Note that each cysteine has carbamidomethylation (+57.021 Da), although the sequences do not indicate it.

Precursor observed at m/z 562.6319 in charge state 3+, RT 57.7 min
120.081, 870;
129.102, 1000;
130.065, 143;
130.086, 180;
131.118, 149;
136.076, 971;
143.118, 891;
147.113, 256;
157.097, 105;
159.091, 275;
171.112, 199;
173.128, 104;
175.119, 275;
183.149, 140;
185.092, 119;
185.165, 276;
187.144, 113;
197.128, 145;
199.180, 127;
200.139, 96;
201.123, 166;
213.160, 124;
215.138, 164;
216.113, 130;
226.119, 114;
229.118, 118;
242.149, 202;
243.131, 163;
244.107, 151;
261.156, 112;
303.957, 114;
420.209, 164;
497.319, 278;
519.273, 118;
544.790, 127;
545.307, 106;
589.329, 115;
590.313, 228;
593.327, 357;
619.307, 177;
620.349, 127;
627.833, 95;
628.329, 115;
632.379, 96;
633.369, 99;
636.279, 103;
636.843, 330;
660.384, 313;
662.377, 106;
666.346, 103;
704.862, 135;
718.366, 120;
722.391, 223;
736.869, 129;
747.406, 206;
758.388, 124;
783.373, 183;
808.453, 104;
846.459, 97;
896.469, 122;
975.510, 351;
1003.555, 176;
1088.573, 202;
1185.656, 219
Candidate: GIGWSPLGSLEAEKNK, probability 99%
Monoisotopic mass: 1684.8784 Da
Precursor error: -2.7 ppm
Explained intensity: 37%
Backbone bonds with an ion: 8 of 15
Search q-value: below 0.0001
Source protein: Nebulin (Neb, A0A571BF58)
Protein positions: 2416-2431
Organism: Mus musculus
Measured neutral mass: 1684.874 Da
Ions assigned: {"y(1)-H2O": 129.102, "y(1)-NH3": 130.086, "a(2)": 143.118, "y(1)": 147.113, "imm. W": 159.091, "b(2)": 171.112, "a(3)": 200.139, "y(2)": 261.156, "y(5)": 589.329, "y(11)^2+": 593.327, "y(12)-H2O^2+": 627.833, "y(12)-NH3^2+": 628.329, "y(12)^2+": 636.843, "b(14)-NH3^2+": 704.862, "y(6)": 718.366, "y(14)^2+": 758.388, "y(9)": 975.510, "y(11)": 1185.656}

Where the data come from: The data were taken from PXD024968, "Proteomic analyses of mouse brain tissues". Species sampled: Mus musculus. The digestion used trypsin. These are HCD spectra acquired on Q Exactive HF.